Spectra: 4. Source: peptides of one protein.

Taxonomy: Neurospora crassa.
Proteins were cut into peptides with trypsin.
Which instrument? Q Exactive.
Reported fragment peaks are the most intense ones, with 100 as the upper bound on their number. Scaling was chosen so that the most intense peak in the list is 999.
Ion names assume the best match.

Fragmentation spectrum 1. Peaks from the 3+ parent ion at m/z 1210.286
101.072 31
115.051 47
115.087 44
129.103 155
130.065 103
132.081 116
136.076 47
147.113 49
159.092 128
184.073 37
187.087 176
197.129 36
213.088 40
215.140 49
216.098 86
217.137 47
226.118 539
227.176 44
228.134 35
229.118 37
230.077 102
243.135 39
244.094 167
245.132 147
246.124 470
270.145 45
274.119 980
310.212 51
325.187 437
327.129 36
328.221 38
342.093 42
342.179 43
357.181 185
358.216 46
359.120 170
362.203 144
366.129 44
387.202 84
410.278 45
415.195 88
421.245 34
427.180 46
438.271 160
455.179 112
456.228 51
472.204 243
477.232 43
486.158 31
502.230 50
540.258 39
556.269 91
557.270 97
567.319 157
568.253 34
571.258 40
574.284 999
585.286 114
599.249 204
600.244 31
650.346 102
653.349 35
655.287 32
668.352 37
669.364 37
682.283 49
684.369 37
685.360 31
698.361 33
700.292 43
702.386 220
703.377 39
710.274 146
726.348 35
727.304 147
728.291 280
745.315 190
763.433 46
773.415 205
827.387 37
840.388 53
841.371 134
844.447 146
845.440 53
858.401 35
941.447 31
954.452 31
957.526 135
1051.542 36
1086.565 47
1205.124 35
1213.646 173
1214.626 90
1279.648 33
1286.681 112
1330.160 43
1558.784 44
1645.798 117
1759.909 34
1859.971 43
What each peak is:
574.284	y5
274.119	b2
226.118	int(PQ)
246.124	a2
325.187	int(PQV)
728.291	b6-NH3
472.204	int(LDNE)
702.386	y6
773.415	y7
599.249	b5-NH3
745.315	b6
1213.646	y23++
359.120	int(DNE)
244.094	int(NE)
438.271	int(PQVL)
129.103	y1-H2O
727.304	b6-H2O
844.447	y8
362.203	y3
957.526	y9
841.371	b7-NH3
159.092	immonium W
1286.681	y12
230.077	int(DN)
556.269	y5-H2O
415.195	int(WLD)
216.098	int(SQ)
387.202	b3
840.388	b7-H2O
310.212	int(LIT-H2O)
456.228	int(MPQV)
502.230	b4
215.140	int(IT)
147.113	y1
1086.565	y10
1558.784	y15
227.176	int(LI)
477.232	y4
1859.971	y18
213.088	int(PD)
243.135	int(EL)
328.221	int(LIT)
684.369	y6-H2O
229.118	int(LD)
327.129	int(PDN)
197.129	int(IT-H2O)
1051.542	y20++
858.401	b7
1205.124	y23-NH3++
228.134	int(QV)
101.072	immonium Q
685.360	y6-NH3
954.452	b8-NH3
Potential peptides:
  SWLDNELITMPQVLETLSGSQSIELAAKPDNTK	98%

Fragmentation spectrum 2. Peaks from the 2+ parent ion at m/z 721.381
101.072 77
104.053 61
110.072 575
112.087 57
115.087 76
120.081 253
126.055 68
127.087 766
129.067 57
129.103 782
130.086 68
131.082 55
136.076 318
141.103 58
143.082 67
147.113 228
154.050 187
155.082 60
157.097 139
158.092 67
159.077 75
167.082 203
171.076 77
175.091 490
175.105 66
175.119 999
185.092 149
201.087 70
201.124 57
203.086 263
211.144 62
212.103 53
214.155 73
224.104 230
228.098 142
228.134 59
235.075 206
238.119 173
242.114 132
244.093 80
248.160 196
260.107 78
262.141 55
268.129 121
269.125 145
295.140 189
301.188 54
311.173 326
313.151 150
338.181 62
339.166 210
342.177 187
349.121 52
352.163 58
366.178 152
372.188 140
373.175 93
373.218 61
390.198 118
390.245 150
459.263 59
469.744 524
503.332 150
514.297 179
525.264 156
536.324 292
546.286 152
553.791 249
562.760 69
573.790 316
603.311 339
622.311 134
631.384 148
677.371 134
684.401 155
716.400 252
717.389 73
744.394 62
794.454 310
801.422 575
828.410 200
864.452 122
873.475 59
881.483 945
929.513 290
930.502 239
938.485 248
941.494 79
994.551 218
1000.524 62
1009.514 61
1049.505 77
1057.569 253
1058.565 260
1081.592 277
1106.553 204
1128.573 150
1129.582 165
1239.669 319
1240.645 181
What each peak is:
175.119	y1
881.483	y7
175.091	a2
1239.669	y11
136.076	immonium Y
794.454	y6
1081.592	y9
203.086	b2
994.551	y8
503.332	y4
390.245	y3
631.384	y5
864.452	y7-NH3
260.107	b3
101.072	immonium Q
158.092	y1-NH3
373.218	y3-NH3
104.053	immonium M
112.087	immonium R-NH3
Potential peptides:
  AMGTSLSYQISKR	99%

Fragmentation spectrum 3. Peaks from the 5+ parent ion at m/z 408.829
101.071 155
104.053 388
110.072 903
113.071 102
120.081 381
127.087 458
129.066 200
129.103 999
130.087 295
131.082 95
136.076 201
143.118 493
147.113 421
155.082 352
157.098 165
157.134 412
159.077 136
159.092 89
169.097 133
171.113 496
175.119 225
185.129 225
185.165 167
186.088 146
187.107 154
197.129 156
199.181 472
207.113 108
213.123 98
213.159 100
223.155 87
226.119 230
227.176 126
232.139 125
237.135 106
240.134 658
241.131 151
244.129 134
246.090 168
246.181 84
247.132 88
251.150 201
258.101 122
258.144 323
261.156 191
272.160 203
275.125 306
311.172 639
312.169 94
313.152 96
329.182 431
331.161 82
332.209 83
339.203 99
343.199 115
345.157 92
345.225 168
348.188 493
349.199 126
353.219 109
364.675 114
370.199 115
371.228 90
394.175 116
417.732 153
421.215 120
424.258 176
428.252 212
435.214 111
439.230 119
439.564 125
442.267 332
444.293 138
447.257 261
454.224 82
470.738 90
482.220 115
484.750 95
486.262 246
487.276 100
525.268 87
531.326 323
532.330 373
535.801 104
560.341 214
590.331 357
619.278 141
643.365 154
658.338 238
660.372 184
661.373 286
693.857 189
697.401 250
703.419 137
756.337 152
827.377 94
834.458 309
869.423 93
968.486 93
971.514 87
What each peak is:
129.103	y1-H2O
110.072	immonium H
240.134	int(AVS-H2O)
171.113	b2
143.118	a2
348.188	y3
329.182	int(AVSA)
147.113	y1
104.053	immonium M
258.144	int(AVS)
834.458	y7
130.087	y1-NH3
447.257	y4
697.401	y6
486.262	y8++
658.338	y12++
560.341	y5
428.252	b5
272.160	y5-NH3++
261.156	y2
693.857	y13++
246.090	int(GGM)
417.732	y7++
186.088	int(AGG)
244.129	y2-NH3
439.564	y12+++ isotope
439.230	y12+++
535.801	y9++
487.276	int(HHLV)
339.203	b4-H2O
131.082	y2++
345.157	int(GGMV)
371.228	int(VSAL)
525.268	int(HHHL)
971.514	y8
331.161	y3-NH3
Potential peptides:
  VAVSALLAGGMVHHHLVSNK	98%

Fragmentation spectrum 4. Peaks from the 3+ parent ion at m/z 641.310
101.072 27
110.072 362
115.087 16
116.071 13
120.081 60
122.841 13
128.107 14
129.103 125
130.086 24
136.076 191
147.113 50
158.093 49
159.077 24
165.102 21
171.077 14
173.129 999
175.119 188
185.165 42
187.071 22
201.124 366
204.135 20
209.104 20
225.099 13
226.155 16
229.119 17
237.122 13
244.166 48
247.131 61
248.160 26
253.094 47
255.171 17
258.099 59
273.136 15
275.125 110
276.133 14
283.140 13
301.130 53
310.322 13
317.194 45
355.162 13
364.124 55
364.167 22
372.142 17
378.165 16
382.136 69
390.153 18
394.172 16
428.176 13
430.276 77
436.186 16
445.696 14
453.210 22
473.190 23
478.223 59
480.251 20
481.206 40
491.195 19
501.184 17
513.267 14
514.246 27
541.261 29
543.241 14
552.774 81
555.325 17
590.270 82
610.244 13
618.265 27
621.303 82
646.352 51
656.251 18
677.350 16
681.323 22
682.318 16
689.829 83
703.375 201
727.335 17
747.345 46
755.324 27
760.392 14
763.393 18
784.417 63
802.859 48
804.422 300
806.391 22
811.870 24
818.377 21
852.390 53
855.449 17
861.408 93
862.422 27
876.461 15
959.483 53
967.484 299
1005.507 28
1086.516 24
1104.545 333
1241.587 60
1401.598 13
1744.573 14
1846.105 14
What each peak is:
173.129	a2
201.124	b2
110.072	immonium H
1104.545	y10
804.422	y8
967.484	y9
703.375	y7
136.076	immonium Y
175.119	y1
275.125	int(HH)
861.408	y15++
689.829	y12++
621.303	y11++
552.774	y10++
430.276	y4
382.136	int(EDH)
247.131	int(HH-CO)
1241.587	y11
478.223	b8++
364.124	int(EDH-H2O)
301.130	int(HY)
852.390	y15-H2O++
646.352	y6
158.093	y1-NH3
802.859	y14-H2O++
253.094	int(DH)
747.345	y13++
317.194	y3
481.206	int(VEDH)
159.077	int(TG)
1086.516	y10-H2O
811.870	y14++
681.323	b6
818.377	b7
390.153	int(DHH)
229.119	int(VE)
273.136	int(HY-CO)
225.099	int(DH-CO)
Potential peptides:
  SLVEDHHHYTGSELAAR	99%

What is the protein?
Glutamate synthase [NADH] (en(am)-2, V5IN94).